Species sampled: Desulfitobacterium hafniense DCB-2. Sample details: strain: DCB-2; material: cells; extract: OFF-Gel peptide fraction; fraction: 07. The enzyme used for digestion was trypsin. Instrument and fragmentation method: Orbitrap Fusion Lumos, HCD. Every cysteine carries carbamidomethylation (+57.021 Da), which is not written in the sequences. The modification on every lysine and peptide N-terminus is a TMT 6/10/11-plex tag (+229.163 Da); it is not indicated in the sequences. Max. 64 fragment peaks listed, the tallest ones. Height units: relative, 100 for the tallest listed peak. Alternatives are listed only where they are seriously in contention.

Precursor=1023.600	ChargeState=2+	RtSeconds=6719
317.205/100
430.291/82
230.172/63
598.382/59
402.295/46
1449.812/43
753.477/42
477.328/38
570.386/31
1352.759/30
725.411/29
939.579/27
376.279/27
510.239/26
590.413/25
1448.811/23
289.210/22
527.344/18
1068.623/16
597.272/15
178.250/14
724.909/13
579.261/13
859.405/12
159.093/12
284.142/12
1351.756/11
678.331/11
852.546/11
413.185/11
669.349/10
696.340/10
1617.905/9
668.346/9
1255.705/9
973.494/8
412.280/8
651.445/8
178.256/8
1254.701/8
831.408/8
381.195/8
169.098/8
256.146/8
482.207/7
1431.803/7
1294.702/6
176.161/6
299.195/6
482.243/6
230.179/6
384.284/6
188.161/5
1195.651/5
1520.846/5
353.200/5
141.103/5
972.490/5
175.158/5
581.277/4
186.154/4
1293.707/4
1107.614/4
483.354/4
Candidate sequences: {"SLPAPPWESVYLTK": "99%"}
Modifications: only the fixed ones
Elemental formula: C92[13C]8H154N18[15N]2O25
Calculated monoisotopic mass: 2045.1603 Da
Bonds covered: 13 of 13
Protein match: Cytoplasmic chaperone TorD family protein (Dhaf_4691, B8FXT7)
Taxon: Desulfitobacterium hafniense
Residues the ladder does not order: none
Interpreted peaks: 376.279 y1 | 477.328 y2 | 590.413 y3 | 753.477 y4 | 852.546 y5 | 939.579 y6 | 1068.623 y7 | 1254.701 y8 | 1351.756 y9 | 1448.811 y10 | 724.909 y10++ | 317.205 b1 | 430.291 b2 | 527.344 b3 | 598.382 b4 | 1107.614 b8 | 1293.707 b10 | 412.280 b2-H2O | 289.210 a1 | 402.295 a2 | 570.386 a4 | 141.103 int. PA-CO | 169.098 int. PA | 256.146 int. PW-CO | 284.142 int. PW | 381.195 int. PPW | 413.185 int. PWE | 510.239 int. PPWE | 597.272 int. PPWES | 678.331 int. PAPPWE | 696.340 int. PPWESV | 159.093 immonium W | 230.172 tag ion | 1255.705 y8 isotope | 1294.702 b10 isotope